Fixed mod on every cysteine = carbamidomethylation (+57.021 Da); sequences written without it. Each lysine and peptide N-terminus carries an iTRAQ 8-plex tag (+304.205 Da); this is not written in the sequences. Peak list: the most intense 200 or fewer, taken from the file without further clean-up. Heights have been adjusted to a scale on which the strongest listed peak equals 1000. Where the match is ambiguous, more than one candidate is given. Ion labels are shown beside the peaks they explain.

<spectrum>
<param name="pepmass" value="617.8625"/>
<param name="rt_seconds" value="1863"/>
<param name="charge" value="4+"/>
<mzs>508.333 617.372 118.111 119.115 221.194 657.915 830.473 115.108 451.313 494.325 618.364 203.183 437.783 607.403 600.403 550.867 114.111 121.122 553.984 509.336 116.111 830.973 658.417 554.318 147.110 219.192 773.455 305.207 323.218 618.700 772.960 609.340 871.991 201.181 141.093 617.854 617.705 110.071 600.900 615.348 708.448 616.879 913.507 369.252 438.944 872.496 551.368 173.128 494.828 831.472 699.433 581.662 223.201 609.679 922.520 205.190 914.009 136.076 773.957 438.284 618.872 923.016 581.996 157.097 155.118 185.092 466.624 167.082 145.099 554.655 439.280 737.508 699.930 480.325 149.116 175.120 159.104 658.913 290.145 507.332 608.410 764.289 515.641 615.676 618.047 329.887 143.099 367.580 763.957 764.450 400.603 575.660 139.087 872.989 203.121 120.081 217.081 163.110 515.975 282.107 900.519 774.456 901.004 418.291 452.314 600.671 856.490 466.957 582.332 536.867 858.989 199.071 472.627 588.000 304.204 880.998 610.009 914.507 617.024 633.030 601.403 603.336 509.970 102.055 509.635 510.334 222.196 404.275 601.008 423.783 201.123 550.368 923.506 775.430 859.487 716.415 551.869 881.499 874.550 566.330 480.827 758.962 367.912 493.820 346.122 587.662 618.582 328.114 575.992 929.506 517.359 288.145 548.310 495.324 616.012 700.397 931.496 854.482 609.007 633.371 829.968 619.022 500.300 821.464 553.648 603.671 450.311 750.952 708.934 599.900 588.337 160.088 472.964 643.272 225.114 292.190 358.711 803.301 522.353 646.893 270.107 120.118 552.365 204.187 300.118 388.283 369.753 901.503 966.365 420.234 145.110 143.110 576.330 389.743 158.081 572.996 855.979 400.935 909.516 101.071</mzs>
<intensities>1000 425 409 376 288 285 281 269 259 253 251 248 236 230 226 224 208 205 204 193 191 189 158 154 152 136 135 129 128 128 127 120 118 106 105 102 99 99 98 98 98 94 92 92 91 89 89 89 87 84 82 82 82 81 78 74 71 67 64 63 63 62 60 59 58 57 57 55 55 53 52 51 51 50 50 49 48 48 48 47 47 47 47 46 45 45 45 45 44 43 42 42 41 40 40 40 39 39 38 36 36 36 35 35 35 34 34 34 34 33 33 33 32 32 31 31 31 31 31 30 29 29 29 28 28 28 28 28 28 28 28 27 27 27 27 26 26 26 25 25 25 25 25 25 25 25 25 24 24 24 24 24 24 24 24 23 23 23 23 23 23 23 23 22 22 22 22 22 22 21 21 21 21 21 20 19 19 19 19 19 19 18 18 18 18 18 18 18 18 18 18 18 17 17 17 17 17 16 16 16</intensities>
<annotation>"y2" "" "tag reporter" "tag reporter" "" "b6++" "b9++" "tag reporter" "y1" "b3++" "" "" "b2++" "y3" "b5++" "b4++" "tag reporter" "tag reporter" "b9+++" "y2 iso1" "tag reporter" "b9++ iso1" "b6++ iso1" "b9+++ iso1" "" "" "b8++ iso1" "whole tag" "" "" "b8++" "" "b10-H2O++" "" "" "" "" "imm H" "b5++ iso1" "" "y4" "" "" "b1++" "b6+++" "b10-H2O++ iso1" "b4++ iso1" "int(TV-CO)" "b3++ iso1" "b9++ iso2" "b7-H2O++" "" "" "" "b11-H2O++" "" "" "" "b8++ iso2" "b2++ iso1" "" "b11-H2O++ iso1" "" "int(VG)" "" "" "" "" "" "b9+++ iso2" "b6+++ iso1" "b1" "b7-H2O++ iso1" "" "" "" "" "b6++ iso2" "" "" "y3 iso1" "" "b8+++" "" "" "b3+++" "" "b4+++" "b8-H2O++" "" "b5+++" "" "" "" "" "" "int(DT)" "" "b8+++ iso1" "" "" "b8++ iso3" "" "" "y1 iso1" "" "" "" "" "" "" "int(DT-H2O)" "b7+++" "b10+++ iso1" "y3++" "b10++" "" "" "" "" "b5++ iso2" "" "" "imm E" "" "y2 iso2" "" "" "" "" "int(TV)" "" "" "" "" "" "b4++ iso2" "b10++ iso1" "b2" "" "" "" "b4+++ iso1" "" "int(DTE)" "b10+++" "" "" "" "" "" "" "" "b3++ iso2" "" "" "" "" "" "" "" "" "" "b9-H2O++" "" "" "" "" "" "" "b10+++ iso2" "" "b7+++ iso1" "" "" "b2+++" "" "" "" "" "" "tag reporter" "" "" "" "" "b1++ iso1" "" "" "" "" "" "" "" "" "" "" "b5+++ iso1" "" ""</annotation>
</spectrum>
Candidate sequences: {"KHILVDTEDTTVGK": "almost certain, 99%"}
PTMs: only the fixed ones
Formula: C88[13C]21H186N27[15N]3O33
Monoisotopic mass: 2467.4414 Da
Intensity explained: 59%
Bonds covered: 13 of 13
Protein: VCBS repeat-containing protein (C7M84_000902, A0A423TV81)
Location: 355-368
Precursor neutral mass: 2467.421 Da
Specificity: one end was not made by the enzyme
Residues the ladder does not order: none

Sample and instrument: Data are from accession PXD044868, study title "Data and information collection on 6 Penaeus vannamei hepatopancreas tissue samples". The sample originates from Penaeus vannamei. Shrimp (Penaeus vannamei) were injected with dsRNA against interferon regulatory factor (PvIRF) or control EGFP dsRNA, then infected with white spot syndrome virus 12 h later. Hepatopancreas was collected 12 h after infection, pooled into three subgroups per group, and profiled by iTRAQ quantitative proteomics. Recorded for this sample: material: hepatopancreas; treatment: white spot syndrome virus infection; time: 12 h post infection. Cleavage enzyme: trypsin. Instrument | Q Exactive HF.